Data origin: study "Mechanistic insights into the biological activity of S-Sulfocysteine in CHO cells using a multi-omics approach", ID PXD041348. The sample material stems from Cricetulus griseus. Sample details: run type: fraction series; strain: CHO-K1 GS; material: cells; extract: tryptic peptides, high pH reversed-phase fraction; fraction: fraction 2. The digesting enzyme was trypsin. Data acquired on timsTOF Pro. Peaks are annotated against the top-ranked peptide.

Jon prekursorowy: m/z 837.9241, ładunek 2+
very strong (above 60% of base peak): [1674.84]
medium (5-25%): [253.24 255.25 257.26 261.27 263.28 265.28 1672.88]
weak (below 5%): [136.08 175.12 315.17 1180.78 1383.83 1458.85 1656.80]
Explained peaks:
136.08  immonium Y
175.12  y1
1674.84  prec
Possible peptides:
#1 (+304.21)-C(+57.02)ESSYLQQLSR, low, 60%
Observed mass: 1673.834 Da